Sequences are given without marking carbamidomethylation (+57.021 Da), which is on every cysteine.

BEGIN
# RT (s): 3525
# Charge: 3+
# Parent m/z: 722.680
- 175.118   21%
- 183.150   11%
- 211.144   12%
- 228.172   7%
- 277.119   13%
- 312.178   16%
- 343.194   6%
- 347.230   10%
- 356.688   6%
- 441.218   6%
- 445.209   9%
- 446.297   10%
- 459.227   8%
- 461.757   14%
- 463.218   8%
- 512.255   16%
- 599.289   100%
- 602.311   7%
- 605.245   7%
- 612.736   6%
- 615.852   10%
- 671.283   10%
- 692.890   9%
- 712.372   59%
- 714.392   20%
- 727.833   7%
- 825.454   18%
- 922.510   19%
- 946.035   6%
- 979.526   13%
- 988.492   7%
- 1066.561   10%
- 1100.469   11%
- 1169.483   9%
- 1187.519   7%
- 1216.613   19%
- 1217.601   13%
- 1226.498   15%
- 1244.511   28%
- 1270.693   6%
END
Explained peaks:
* 175.118 = y1 +R
* 312.178 = y2 +H
* 441.218 = y3 +E
* 512.255 = y4 +A
* 599.289 = y5 +S
* 712.372 = y6 +I
* 356.688 = y6++
* 825.454 = y7 +L
* 922.510 = y8 +P
* 461.757 = y8++
* 979.526 = y9 +G
* 1066.561 = y10 +S
* 1100.469 = b10
* 1244.511 = b12 +SG
* 671.283 = b13++ +P
* 727.833 = b14++ +L
* 1169.483 = b11-H2O
* 1226.498 = b12-H2O
* 183.150 = int(PL-CO)
* 211.144 = int(PL)
Candidate: LGNGFHEDTESGPLISAEHR, firm, 99%
PTMs: none; Chemical formula: C92H140N28O33; Calculated monoisotopic mass: 2165.0138 Da; Backbone bonds with an ion: 10 of 19; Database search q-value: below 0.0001; Source protein: Betaine-aldehyde dehydrogenase (BATR1942_13345, A0ABM5M0A5); Position in protein: 312-331; Taxon: Bacillus atrophaeus; Precursor neutral mass: 2165.018 Da; Order not fixed by the main ion series: L1-E10

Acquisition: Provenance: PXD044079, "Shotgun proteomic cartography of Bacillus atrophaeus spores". The sample was taken from Bacillus atrophaeus ATCC 9372. Conditions of this sample: strain: ATCC 9372; material: spores; extract: SDS-PAGE single band, trypsin digest. Protein digestion was performed with trypsin. Analysis was carried out on Q Exactive HF.